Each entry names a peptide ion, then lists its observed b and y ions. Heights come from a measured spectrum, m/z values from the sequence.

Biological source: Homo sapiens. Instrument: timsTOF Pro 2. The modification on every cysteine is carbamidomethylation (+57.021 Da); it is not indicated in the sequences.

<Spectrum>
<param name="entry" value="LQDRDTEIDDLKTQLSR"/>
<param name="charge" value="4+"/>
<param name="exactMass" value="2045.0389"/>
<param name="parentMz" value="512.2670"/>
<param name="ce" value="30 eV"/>
<mz>423.264 538.291 480.777 594.833 628.305 960.547 503.294 604.341 858.395 1201.533 729.353</mz>
<ab>100 94 77 74 44 38 38 30 29 20 12</ab>
<ann>"y(7) 2+" "y(9) 2+" "y(8) 2+" "y(10) 2+" "b(5)" "y(8)" "y(4)" "y(5)" "b(7)" "b(10)" "b(6)"</ann>
</Spectrum>

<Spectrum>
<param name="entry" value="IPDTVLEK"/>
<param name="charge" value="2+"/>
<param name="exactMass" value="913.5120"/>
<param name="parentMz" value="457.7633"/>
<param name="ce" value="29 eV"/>
<mz>801.435 704.383 526.287 389.239 276.155 488.308 589.356</mz>
<ab>100 78 39 34 29 24 21</ab>
<ann>"y(7)" "y(6)" "b(5)" "y(3)" "y(2)" "y(4)" "y(5)"</ann>
</Spectrum>

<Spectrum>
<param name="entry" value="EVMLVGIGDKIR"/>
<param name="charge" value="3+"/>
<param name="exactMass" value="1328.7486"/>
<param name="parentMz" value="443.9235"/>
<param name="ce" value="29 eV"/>
<mz>758.452 857.520 416.298 588.346 970.604</mz>
<ab>100 45 41 34 24</ab>
<ann>"y(7)" "y(8)" "y(3)" "y(5)" "y(9)"</ann>
</Spectrum>

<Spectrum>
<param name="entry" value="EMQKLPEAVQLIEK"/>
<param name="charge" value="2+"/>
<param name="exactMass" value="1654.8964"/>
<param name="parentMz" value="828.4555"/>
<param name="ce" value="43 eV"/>
<mz>630.328 1026.583 517.244 1139.667 1267.762 276.155 389.239 502.324 927.460 1026.529 389.149 1267.672 1380.755 727.381 1154.587 1509.798 729.451 929.530 800.488</mz>
<ab>100 83 82 53 53 48 48 43 43 39 37 33 31 30 26 26 21 12 11</ab>
<ann>"b(5)" "y(9)" "b(4)" "y(10)" "y(11)" "y(2)" "y(3)" "y(4)" "b(8)" "b(9)" "b(3)" "b(11)" "b(12)" "b(6)" "b(10)" "b(13)" "y(6)" "y(8)" "y(7)"</ann>
</Spectrum>

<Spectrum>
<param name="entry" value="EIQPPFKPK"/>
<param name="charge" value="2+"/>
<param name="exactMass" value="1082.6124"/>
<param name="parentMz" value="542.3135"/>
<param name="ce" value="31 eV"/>
<mz>713.434 616.382 712.366 840.461 371.193 468.245 841.493</mz>
<ab>100 78 63 50 49 34 25</ab>
<ann>"y(6)" "y(5)" "b(6)" "b(7)" "b(3)" "b(4)" "y(7)"</ann>
</Spectrum>

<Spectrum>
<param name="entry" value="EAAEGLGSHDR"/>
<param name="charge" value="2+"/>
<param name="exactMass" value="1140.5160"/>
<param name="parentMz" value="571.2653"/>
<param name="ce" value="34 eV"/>
<mz>514.237 941.444 427.205 852.385 684.342 870.406 741.364 401.167 571.258</mz>
<ab>100 64 46 31 29 23 21 16 16</ab>
<ann>"y(4)" "y(9)" "y(3)" "b(9)" "y(6)" "y(8)" "y(7)" "b(4)" "y(5)"</ann>
</Spectrum>

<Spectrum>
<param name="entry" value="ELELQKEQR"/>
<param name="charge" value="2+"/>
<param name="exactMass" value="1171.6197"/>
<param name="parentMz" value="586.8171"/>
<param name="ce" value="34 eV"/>
<mz>560.315 432.220 1043.584 688.374 303.178 998.515 930.500 801.458 870.457</mz>
<ab>100 53 41 37 37 33 30 28 27</ab>
<ann>"y(4)" "y(3)" "y(8)" "y(5)" "y(2)" "b(8)" "y(7)" "y(6)" "b(7)"</ann>
</Spectrum>

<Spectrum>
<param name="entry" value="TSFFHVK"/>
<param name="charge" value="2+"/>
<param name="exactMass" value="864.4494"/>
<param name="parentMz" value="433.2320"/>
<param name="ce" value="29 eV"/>
<mz>620.283 383.240 246.181 530.309 677.377 719.351 764.409</mz>
<ab>100 87 76 73 70 64 33</ab>
<ann>"b(5)" "y(3)" "y(2)" "y(4)" "y(5)" "b(6)" "y(6)"</ann>
</Spectrum>

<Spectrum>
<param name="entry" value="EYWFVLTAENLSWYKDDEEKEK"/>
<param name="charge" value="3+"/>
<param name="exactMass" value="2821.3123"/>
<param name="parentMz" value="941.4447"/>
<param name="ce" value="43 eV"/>
<mz>992.960 906.918 1049.502 1099.037 293.113 725.329 510.746 479.193 626.261 592.278 1265.610 939.461 1172.571 842.397 942.437 838.413 777.362 1020.484 1183.548</mz>
<ab>100 51 51 51 50 49 41 38 32 31 31 30 30 26 23 18 15 5 5</ab>
<ann>"y(16) 2+" "y(14) 2+" "y(17) 2+" "y(18) 2+" "b(2)" "b(5)" "y(8) 2+" "b(3)" "b(4)" "y(9) 2+" "y(20) 2+" "b(7)" "y(19) 2+" "y(13) 2+" "y(15) 2+" "b(6)" "y(6)" "y(8)" "y(9)"</ann>
</Spectrum>

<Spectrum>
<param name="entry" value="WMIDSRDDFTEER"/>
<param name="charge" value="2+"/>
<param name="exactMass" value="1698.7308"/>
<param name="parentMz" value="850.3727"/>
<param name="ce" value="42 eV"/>
<mz>681.320 1396.584 789.371 1019.425 796.347 1154.507 304.162 904.398 911.374</mz>
<ab>100 50 48 47 40 28 16 8 8</ab>
<ann>"y(5)" "b(11)" "b(6)" "b(8)" "y(6)" "y(9)" "y(2)" "b(7)" "y(7)"</ann>
</Spectrum>

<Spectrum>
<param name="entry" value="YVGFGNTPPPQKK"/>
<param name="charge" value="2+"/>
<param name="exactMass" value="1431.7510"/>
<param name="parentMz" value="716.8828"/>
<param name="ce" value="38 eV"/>
<mz>694.425 739.341 500.319 966.537 597.372 638.293 909.515 1170.627 1286.653</mz>
<ab>100 97 71 61 58 43 42 31 28</ab>
<ann>"y(6)" "b(7)" "y(4)" "y(9)" "y(5)" "b(6)" "y(8)" "y(11)" "b(12)"</ann>
</Spectrum>

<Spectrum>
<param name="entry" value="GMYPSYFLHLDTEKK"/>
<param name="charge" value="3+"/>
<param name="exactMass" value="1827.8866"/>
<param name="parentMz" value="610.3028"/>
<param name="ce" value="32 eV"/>
<mz>739.388 620.325 820.920 870.468 733.409 690.862 275.208 983.552 1293.684</mz>
<ab>100 67 60 34 29 28 27 25 16</ab>
<ann>"y(12) 2+" "y(5)" "y(13) 2+" "y(7)" "y(6)" "y(11) 2+" "y(2)" "y(8)" "y(10)"</ann>
</Spectrum>

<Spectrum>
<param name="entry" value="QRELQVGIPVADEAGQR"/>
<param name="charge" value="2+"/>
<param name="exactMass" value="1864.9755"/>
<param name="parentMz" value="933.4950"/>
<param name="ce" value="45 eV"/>
<mz>1452.781 1306.711 746.343 560.279 845.411 924.526 1120.647 942.464</mz>
<ab>100 94 91 90 88 71 41 28</ab>
<ann>"y(14)" "b(12)" "y(7)" "y(5)" "y(8)" "b(8)" "b(10)" "y(9)"</ann>
</Spectrum>